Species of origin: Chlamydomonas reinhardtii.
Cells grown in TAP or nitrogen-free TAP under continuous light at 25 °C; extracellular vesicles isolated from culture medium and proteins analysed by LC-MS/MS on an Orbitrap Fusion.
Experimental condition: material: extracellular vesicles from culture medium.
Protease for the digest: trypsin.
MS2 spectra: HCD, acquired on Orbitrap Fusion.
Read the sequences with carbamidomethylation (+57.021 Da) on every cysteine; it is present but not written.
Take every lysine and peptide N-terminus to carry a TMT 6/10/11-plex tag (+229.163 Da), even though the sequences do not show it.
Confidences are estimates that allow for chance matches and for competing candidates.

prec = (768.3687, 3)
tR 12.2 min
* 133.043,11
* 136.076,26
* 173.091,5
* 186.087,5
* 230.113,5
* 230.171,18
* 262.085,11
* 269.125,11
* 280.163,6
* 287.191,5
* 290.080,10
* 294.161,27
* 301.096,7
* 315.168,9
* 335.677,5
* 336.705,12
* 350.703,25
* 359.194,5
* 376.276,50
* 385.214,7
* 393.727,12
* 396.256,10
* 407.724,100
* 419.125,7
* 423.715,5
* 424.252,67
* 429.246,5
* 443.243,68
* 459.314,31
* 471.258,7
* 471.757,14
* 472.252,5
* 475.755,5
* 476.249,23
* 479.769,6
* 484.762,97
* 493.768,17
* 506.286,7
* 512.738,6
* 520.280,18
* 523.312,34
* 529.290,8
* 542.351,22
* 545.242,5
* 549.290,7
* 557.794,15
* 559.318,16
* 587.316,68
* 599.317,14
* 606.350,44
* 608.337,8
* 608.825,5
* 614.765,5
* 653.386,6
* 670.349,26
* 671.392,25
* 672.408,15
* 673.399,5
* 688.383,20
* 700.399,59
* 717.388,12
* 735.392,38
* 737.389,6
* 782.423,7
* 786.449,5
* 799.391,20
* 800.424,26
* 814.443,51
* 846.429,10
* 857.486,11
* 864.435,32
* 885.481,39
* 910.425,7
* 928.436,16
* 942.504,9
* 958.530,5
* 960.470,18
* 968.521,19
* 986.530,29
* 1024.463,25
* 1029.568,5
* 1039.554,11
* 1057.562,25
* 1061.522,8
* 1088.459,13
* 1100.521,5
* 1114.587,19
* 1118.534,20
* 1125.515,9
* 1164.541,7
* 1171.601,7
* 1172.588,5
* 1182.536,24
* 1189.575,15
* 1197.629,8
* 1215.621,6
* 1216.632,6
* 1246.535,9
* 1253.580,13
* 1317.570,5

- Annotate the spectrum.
  133.043 -> imm. C(cam) | 136.076 -> imm. Y | 173.091 -> internal-AT | 186.087 -> internal-NA | 230.113 -> internal-TAG | 230.171 -> tag ion | 262.085 -> internal-TC | 287.191 -> b1 | 290.080 -> internal-CE | 294.161 -> b3^2 | 335.677 -> y3^2 | 350.703 -> b4^2 | 376.276 -> y1 | 396.256 -> a2 | 407.724 -> b5^2 | 419.125 -> internal-CEE | 424.252 -> b2 | 443.243 -> b6^2 | 459.314 -> y2-CH4SO | 484.762 -> b7-H2O^2 | 493.768 -> b7^2 | 506.286 -> y2-NH3 | 520.280 -> b8-H2O^2 | 523.312 -> y2 | 529.290 -> b8^2 | 557.794 -> b9^2 | 559.318 -> a3 | 587.316 -> b3 | 599.317 -> b10-H2O^2 | 606.350 -> y3-CH4SO | 614.765 -> y8-H2O^2 | 670.349 -> y3 | 672.408 -> a4 | 700.399 -> b4 | 735.392 -> y4-CH4SO | 786.449 -> a5 | 799.391 -> y4 | 814.443 -> b5 | 857.486 -> a6 | 864.435 -> y5-CH4SO | 885.481 -> b6 | 910.425 -> y5-H2O | 928.436 -> y5 | 958.530 -> a7 | 968.521 -> b7-H2O | 986.530 -> b7 | 1024.463 -> y6-CH4SO | 1029.568 -> a8 | 1039.554 -> b8-H2O | 1057.562 -> b8 | 1088.459 -> y6 | 1114.587 -> b9 | 1125.515 -> y7-CH4SO | 1182.536 -> y8-CH4SO | 1197.629 -> b10-H2O | 1246.535 -> y8 | 1253.580 -> y9-CH4SO | 1317.570 -> y9

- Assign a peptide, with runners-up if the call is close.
  GHYLNATAGTCEEM(ox)M(ox)K [99%]